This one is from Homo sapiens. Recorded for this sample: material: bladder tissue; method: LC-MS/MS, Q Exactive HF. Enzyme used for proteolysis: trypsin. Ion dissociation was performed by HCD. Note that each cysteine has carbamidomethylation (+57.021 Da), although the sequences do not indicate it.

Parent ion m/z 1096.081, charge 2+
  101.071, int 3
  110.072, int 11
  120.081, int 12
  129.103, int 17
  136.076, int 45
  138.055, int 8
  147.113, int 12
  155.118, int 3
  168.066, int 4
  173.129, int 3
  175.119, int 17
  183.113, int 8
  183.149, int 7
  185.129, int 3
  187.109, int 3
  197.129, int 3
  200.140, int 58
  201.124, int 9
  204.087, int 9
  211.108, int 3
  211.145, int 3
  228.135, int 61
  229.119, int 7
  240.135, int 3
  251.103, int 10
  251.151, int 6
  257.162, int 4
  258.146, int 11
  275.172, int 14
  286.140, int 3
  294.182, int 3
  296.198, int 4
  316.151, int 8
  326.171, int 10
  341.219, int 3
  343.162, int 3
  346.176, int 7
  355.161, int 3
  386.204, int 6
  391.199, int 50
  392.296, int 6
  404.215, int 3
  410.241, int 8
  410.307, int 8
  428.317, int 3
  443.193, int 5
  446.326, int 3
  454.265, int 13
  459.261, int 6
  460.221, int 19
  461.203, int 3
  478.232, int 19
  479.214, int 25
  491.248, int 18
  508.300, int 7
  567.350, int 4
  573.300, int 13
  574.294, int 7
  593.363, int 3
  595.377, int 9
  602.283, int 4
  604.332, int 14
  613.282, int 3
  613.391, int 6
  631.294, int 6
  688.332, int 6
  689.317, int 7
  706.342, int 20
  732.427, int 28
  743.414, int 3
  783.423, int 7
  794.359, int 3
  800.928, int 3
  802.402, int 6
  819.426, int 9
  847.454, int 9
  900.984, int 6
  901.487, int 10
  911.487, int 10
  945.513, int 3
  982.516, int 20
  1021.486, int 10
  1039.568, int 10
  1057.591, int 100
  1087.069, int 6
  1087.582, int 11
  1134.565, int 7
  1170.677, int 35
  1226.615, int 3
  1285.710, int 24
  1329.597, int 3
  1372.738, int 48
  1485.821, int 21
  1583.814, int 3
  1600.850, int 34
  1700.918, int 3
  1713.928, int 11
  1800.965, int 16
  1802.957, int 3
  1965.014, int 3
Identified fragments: imm. Q (101.071); y1-H2O (129.103); imm. Y (136.076); y1 (147.113); SL-CO internal (173.129); SL-H2O internal (183.113); LP-CO internal (183.149); a2 (200.140); SL internal (201.124); b2-NH3 (211.108); LP internal (211.145); b2 (228.135); LD internal (229.119); YS internal (251.103); y2-H2O (257.162); y2-NH3 (258.146); y2 (275.172); SLD internal (316.151); DLP internal (326.171); y3-H2O (386.204); b3 (391.199); y3 (404.215); PLDK internal (454.265); b4-H2O (460.221); b4-NH3 (461.203); b4 (478.232); YSLD internal (479.214); y4 (491.248); PLDKL internal (567.350); b5-H2O (573.300); b5-NH3 (574.294); y5 (604.332); b6-H2O (688.332); b6-NH3 (689.317); b6 (706.342); y6 (732.427); y13 2+ (743.414); y14 2+ (800.928); b7-NH3 (802.402); b7 (819.426); y7 (847.454); y16 2+ (900.984); y16 2+ M+1 (901.487); y17 2+ (982.516); b9 (1021.486); y9 (1057.591); prec-H2O 2+ (1087.069); b10 (1134.565); y10 (1170.677); y11 (1285.710); y12 (1372.738); y13 (1485.821); y14-NH3 (1583.814); y14 (1600.850); b15 (1700.918); y15 (1713.928); y16 (1800.965)
Top hit: NLYSLDLSDLPLDKLSEQK (99%)
Modifications: none
Formula: C97H159N23O34
Monoisotopic mass: 2190.1420 Da
Observed mass: 2190.147 Da
Stretches of unproven order: N1-L2, P11-L12